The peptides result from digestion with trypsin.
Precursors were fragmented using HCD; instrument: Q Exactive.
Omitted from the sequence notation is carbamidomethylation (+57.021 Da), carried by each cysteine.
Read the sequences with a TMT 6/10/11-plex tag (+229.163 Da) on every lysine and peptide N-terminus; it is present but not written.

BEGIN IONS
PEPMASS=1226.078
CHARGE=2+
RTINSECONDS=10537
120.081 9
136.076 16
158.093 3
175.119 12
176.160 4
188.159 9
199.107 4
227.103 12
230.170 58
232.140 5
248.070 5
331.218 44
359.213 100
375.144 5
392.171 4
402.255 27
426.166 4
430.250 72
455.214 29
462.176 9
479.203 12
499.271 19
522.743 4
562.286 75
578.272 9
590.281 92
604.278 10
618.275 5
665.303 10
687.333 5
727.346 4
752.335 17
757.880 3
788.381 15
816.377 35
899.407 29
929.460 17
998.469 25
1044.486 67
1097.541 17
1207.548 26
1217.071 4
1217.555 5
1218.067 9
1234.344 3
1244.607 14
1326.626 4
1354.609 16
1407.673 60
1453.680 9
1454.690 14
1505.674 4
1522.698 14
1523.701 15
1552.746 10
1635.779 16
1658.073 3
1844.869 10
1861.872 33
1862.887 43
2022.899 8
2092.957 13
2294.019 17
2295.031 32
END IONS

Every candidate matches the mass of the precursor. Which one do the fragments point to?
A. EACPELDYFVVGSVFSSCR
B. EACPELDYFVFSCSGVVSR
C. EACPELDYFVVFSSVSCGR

Choose C, EACPELDYFVVFSSVSCGR. Matched b and y fragment ions: 21 for A, 19 for B and 27 for C.

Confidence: very strong
Matched peaks: 120.081 = imm(F) | 136.076 = imm(Y) | 158.093 = y1-NH3+ | 175.119 = y1+ | 199.107 = int PE-CO | 227.103 = int PE | 230.170 = cleaved tag | 232.140 = y2+ | 248.070 = int SC | 331.218 = a1+ | 359.213 = b1+ | 375.144 = y3-NH3+ | 392.171 = y3+ | 402.255 = a2+ | 426.166 = int DYF | 430.250 = b2+ | 455.214 = int PELD | 462.176 = y4-NH3+ | 479.203 = y4+ | 562.286 = a3+ | 578.272 = y5+ | 590.281 = b3+ | 618.275 = int PELDY | 665.303 = y6+ | 687.333 = b4+ | 752.335 = y7+ | 788.381 = a5+ | 816.377 = b5+ | 899.407 = y8+ | 929.460 = b6+ | 998.469 = y9+ | 1044.486 = b7+ | 1097.541 = y10+ | 1207.548 = b8+ | 1217.071 = parent-H2O++ | 1217.555 = parent-NH3++ | 1218.067 = parent-NH3++ isotope | 1244.607 = y11+ | 1326.626 = a9+ | 1354.609 = b9+ | 1407.673 = y12+ | 1453.680 = b10+ | 1454.690 = b10+ isotope | 1505.674 = y13-NH3+ | 1522.698 = y13+ | 1523.701 = y13+ isotope | 1552.746 = b11+ | 1635.779 = y14+ | 1861.872 = y16+ | 1862.887 = y16+ isotope | 2092.957 = y18+